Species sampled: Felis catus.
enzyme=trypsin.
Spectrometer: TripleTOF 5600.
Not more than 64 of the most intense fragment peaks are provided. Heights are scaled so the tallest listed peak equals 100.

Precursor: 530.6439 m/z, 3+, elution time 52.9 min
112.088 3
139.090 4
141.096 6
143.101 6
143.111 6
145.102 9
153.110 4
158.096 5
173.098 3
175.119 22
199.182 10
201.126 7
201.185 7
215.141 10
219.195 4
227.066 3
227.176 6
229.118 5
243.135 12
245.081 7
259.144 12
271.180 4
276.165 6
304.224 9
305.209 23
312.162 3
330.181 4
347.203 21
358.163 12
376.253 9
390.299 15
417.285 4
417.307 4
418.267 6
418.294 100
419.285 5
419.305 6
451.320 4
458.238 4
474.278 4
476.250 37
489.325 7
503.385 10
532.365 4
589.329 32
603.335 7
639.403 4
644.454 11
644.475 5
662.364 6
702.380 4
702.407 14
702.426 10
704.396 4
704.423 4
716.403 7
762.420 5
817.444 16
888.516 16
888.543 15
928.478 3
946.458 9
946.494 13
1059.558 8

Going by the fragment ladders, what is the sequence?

Precursor record: m/z 530.6439 | charge 3+ | neutral mass 1588.910 Da.

For the y series, read from the C-terminus and start from water plus a proton (19.018):
y1 175.119: +156.101 = R
y2 276.165: +101.046 = T
y3 347.203: +71.038 = A
y4 476.250: +129.047 = E
y5 589.329: +113.079 = L/I
y6 702.407: +113.078 = L/I
y7 817.444: +115.037 = D
y8 946.494: +129.050 = E
y9 1059.558: +113.064 = L/I
From the end of the y ladder to the whole peptide (MH+): 530.36 = tentatively L/I + L/I, after taking off the terminal +304.21

b series (read from the N-terminus; start 1.007, a proton):
b1 418.294: +417.287 = L/I with the terminal +304.21
b3 644.475: +226.181 = tentatively L/I + L/I
b5 888.543: +244.068 = a mass that would fit D + E

From b 418.294, y 1059.558 and the neutral mass: 113.07 = L/I

Sequence matched: [iTRAQ8plex]-IIIEDLLEATR (theoretical mass 1588.934 Da). The steps do not tell L from I, so the letters chosen there are not shown by the ladders.

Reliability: very strong
Marked peaks: 112.088 -> immonium R-17, 158.096 -> y1-17, 175.119 -> y1, 199.182 -> int(II-28), 215.141 -> int(IE-28), 227.176 -> int(II), 229.118 -> int(DL), 243.135 -> int(IE), 259.144 -> y2-17, 276.165 -> y2, 330.181 -> y3-17, 347.203 -> y3, 358.163 -> int(IED), 390.299 -> a1, 418.294 -> b1, 458.238 -> y4-18, 476.250 -> y4, 503.385 -> a2, 589.329 -> y5, 644.475 -> b3, 702.407 -> y6, 817.444 -> y7, 888.543 -> b5, 928.478 -> y8-18, 946.494 -> y8, 1059.558 -> y9